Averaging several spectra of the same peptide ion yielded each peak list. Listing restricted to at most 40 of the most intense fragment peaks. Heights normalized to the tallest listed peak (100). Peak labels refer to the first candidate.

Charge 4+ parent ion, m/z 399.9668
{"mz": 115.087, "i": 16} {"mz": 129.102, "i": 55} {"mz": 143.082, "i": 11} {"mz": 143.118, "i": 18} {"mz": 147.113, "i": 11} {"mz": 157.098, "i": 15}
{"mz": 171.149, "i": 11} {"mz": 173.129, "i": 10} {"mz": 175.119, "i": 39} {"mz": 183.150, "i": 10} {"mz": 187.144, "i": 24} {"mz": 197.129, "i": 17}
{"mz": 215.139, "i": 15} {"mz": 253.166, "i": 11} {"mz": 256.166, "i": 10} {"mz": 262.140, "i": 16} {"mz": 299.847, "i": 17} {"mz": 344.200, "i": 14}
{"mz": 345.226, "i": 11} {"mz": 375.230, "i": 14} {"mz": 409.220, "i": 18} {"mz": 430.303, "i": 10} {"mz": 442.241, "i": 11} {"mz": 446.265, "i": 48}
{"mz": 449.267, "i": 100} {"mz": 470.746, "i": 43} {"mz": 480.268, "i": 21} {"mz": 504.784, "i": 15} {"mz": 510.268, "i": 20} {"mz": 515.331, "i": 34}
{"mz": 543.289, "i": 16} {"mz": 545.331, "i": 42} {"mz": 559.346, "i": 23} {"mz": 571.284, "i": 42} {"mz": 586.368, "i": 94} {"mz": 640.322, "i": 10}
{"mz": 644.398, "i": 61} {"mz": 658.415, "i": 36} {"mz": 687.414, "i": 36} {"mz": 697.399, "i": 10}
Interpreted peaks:
175.12,y1 +R
344.20,y5^2+
449.27,y7^2+ +PL
299.85,y7^3+
442.24,b4
571.28,b5 +E
504.78,y8-H2O^2+
253.17,b2-NH3
543.29,a5
Rank 1: LRDGEEPLNELRR
Probability: 90%
Elemental formula: C66H113N23O23
Monoisotopic mass: 1595.8380 Da
Explained intensity: 26%
Backbone bonds with an ion: 5 of 12
From protein: Deoxyguanosinetriphosphate triphosphohydrolase (dgt, P15723)
Order not shown by the fragments: L1-G4, P7-L8, N9-R12

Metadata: Species of origin: Escherichia coli. Fragmentation technique: HCD.